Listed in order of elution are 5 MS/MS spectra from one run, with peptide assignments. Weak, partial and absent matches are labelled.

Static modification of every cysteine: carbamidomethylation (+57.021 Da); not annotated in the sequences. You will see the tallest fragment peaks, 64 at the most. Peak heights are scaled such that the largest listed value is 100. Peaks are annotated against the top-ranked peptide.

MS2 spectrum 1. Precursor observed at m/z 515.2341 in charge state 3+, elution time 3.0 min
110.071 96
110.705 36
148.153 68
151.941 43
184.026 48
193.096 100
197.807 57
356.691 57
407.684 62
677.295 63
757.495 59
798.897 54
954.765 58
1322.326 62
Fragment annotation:
677.295 → y6
Possible peptides:
  EPVLDPTDCGPMGR, probability 60%
  other, probability 40%
Observed mass: 1542.680 Da

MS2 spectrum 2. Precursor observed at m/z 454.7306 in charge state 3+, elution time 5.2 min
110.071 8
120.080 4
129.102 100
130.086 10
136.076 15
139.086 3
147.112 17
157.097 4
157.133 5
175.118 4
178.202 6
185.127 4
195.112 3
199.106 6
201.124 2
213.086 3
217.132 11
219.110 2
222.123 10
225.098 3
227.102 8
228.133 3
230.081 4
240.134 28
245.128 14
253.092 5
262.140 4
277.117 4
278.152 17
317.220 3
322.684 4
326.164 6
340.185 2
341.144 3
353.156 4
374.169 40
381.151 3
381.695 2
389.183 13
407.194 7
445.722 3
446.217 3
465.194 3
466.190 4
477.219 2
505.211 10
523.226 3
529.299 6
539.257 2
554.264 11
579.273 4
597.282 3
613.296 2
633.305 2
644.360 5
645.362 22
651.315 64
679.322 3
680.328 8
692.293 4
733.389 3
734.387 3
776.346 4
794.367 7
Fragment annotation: none
Possible peptides: unassigned
Observed mass: 1361.170 Da

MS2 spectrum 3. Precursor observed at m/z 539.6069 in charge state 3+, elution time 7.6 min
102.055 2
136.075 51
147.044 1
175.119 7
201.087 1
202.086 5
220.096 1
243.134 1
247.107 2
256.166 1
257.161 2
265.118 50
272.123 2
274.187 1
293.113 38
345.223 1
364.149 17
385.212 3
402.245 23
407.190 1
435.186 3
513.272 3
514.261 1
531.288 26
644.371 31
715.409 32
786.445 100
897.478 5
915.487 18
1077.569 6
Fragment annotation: none
Possible peptides: unidentified
Observed mass: 1615.799 Da

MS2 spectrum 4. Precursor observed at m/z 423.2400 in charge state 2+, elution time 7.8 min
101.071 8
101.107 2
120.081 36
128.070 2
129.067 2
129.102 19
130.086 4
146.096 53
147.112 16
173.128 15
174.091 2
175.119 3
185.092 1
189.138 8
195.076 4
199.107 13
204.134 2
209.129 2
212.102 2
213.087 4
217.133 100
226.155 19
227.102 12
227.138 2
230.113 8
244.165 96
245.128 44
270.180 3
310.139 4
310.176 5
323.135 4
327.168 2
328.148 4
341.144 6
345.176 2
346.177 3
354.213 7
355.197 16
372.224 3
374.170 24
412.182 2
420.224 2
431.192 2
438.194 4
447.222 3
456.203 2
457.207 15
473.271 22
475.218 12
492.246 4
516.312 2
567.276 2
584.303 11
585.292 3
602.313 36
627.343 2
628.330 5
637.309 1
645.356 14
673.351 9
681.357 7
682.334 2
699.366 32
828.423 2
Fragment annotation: none
Possible peptides: unassigned
Observed mass: 844.465 Da

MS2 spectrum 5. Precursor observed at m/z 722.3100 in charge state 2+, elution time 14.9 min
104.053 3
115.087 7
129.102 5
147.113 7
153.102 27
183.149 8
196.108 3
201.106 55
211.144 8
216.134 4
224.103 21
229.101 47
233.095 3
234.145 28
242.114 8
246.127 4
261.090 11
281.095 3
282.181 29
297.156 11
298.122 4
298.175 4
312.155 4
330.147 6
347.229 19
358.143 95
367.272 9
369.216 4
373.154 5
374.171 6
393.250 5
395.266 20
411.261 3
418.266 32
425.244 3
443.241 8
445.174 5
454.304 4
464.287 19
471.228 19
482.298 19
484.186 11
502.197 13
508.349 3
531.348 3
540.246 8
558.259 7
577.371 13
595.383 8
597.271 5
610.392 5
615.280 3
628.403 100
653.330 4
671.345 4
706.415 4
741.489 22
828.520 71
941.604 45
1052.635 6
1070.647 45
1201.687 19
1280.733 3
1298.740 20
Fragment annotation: none
Possible peptides: no peptide assigned
Observed mass: 1442.605 Da

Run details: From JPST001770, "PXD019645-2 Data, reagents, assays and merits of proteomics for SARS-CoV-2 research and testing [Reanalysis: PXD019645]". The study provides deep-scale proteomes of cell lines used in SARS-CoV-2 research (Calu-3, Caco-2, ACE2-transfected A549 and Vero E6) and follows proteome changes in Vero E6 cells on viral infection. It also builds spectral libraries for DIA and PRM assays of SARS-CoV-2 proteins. Peptides were produced with trypsin as the protease. Instrument used: Orbitrap Fusion Lumos.